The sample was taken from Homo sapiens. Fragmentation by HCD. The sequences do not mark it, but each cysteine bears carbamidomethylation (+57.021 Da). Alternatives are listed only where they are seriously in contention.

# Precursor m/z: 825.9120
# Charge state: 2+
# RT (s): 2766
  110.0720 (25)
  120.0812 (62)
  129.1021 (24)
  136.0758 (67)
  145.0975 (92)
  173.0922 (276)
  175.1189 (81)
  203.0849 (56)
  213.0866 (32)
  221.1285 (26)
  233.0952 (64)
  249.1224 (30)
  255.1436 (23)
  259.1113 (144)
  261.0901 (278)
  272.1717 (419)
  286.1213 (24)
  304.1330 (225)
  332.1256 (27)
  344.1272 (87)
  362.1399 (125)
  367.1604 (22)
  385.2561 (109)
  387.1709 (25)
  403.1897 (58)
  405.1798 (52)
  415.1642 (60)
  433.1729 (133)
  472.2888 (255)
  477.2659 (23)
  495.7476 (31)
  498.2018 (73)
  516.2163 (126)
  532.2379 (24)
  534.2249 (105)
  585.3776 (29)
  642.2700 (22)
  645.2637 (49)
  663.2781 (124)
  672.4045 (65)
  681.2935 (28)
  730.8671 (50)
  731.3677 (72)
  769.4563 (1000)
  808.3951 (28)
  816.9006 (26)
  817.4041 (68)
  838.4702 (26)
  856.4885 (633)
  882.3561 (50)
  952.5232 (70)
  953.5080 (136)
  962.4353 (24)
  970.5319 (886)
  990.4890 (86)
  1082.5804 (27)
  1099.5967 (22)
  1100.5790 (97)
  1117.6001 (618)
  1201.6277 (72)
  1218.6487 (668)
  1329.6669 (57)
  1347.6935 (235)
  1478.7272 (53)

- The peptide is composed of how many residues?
  Number of residues: 15.

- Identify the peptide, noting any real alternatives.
  TAMETFNSPSLSLPR
How sure: 99%

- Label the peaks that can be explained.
  175.1189 = y1 | 272.1717 = y2 | 385.2561 = y3 | 472.2888 = y4 | 585.3776 = y5 | 672.4045 = y6 | 769.4563 = y7 | 856.4885 = y8 | 970.5319 = y9 | 1117.6001 = y10 | 1218.6487 = y11 | 1347.6935 = y12 | 1478.7272 = y13 | 173.0922 = b2 | 304.1330 = b3 | 433.1729 = b4 | 534.2249 = b5 | 681.2935 = b6 | 255.1436 = y2-NH3 | 952.5232 = y9-H2O | 953.5080 = y9-NH3 | 1099.5967 = y10-H2O | 1100.5790 = y10-NH3 | 1201.6277 = y11-NH3 | 730.8671 = y13-H2O(2+) | 286.1213 = b3-H2O | 415.1642 = b4-H2O | 516.2163 = b5-H2O | 663.2781 = b6-H2O | 145.0975 = a2 | 405.1798 = a4 | 816.9006 = p-H2O(2+) | 817.4041 = p-NH3(2+) | 203.0849 = int(AM) | 221.1285 = int(TF-CO) | 233.0952 = int(ME-CO) | 249.1224 = int(TF) | 261.0901 = int(ME) | 332.1256 = int(AME) | 344.1272 = int(MET-H2O) | 362.1399 = int(MET) | 120.0812 = F immonium | 731.3677 = y13-H2O(2+) isotope